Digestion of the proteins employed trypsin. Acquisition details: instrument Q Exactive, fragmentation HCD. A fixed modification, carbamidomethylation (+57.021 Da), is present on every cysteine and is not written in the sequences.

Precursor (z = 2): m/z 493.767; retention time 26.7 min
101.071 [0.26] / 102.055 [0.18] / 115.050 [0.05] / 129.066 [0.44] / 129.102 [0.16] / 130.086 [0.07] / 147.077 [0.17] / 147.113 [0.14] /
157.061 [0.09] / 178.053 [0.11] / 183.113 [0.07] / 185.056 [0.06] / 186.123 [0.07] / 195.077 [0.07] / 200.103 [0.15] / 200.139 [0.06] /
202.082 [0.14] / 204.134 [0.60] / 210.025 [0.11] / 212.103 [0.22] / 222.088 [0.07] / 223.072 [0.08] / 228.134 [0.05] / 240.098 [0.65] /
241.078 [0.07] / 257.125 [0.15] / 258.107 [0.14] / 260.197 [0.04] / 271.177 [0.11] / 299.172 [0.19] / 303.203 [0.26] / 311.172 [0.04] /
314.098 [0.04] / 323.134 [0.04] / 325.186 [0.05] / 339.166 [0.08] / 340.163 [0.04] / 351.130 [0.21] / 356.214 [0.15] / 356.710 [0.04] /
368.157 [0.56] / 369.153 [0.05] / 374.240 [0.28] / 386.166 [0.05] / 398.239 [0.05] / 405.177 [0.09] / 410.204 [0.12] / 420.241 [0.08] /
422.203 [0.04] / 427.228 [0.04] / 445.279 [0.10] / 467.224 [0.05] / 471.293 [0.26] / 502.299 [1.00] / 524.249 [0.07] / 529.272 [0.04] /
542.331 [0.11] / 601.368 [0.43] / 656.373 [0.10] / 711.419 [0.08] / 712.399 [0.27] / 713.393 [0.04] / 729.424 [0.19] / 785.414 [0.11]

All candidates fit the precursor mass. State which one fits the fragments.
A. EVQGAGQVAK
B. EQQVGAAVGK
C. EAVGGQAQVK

(B)
The counts of b and y ions that match are 3 for A, 10 for B and 3 for C.

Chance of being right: 0.99
Interpreted peaks:
imm(Q)	101.071
a1	102.055
internal-GA	129.066
y1-H2O	129.102
y1-NH3	130.086
y1	147.113
y2-H2O	186.123
internal-GAA	200.103
internal-QV-CO	200.139
y2	204.134
internal-QV	228.134
b2-H2O	240.098
internal-QQ	257.125
b2	258.107
internal-VGAA	299.172
y3	303.203
b3-H2O	368.157
y4	374.240
b3	386.166
y5	445.279
b4-H2O	467.224
y6	502.299
b5-H2O	524.249
y7	601.368
y8-NH3	712.399
y8	729.424
Probably co-isolated: SNENAPNIK [z=2] - b2 202.082, y2 260.197, y4 471.293, y5 542.331, y6 656.373, y7 785.414